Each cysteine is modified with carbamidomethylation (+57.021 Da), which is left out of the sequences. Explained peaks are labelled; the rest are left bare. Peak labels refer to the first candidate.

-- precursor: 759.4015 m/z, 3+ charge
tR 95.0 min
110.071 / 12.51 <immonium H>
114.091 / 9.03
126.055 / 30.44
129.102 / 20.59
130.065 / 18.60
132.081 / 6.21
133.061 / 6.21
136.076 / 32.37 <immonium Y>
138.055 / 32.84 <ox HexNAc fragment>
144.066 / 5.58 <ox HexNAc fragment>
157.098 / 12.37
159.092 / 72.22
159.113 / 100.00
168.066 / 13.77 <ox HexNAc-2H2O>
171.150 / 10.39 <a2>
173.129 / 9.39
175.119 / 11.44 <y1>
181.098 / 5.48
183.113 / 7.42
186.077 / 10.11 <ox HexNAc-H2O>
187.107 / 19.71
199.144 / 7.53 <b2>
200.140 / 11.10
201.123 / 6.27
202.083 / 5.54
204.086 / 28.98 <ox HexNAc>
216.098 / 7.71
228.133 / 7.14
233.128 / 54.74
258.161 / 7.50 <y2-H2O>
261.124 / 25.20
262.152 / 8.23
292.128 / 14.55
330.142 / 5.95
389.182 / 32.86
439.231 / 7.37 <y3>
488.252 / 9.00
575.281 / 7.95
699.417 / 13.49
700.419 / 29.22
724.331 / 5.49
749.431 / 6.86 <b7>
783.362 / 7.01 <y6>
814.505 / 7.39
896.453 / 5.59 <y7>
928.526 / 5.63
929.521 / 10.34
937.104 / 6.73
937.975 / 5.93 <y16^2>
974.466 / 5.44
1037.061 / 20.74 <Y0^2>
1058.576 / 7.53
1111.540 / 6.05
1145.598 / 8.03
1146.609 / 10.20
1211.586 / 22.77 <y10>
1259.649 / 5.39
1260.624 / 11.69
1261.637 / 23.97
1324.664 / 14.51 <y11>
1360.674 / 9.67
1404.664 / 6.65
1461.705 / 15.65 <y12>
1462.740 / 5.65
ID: VVTLAQHISEVITQDYTR, carrying O-linked sugar of composition HexNAc1 (+203.079 Da) at an undetermined site
Match confidence: very likely, 90%

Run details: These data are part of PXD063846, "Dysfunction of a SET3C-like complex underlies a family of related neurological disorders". Species: Mus musculus. Sample conditions: strain: Flp-In T-REx 293; material: cells; genotype: TBLR1 knockout; treatment: bait: wild-type TBLR1-mCherry. Digestion was done with trypsin. The peptide ions were fragmented by HCD.